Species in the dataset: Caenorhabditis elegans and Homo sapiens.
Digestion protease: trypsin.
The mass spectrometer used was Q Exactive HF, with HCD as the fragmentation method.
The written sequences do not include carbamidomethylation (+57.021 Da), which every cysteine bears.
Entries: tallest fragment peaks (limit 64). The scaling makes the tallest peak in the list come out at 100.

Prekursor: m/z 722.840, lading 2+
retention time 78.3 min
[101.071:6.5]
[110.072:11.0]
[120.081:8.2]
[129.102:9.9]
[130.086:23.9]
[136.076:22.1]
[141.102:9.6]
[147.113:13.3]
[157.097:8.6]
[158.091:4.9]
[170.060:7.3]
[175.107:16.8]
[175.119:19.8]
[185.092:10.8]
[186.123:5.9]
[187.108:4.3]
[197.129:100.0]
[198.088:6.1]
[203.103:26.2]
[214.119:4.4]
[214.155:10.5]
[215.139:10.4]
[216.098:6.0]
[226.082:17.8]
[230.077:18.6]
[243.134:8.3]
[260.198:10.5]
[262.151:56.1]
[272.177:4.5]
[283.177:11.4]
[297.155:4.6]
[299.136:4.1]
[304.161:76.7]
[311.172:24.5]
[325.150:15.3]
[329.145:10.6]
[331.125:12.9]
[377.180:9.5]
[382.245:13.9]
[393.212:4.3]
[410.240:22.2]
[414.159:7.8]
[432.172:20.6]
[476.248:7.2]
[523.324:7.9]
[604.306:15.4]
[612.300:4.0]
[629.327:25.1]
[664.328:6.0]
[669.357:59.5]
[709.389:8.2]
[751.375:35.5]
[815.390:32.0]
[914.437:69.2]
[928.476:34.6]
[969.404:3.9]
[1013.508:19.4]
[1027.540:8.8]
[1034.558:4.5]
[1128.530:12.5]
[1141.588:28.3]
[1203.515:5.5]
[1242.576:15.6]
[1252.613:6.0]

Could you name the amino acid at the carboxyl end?
Arginine, written R.

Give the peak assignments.
y1 +R at 175.119, y2 +S at 262.151, y3 +D at 377.180, y4 +V at 476.248, y5 +Q at 604.306, y6 +F at 751.375, y7 +Y at 914.437, y8 +V at 1013.508, y9 +D at 1128.530, y10 +N at 1242.576, b2 +TT at 203.103, b4 +ND at 432.172, y1-NH3 at 158.091, b2-H2O at 185.092, b3-H2O at 299.136, b4-H2O at 414.159, a2 at 175.107, NDV internal at 329.145, TND internal at 331.125, immonium Q at 101.071, immonium F at 120.081, immonium Y at 136.076

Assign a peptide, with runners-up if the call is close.
1) TTNDVYFQVDSR (prob. 0.99)

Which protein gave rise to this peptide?
CUB_2 domain-containing protein (CELE_F54E2.1, Q9TXK1, Caenorhabditis elegans), residues 225 to 236.

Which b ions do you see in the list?
b2 and b4.

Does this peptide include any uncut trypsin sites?
The peptide contains none.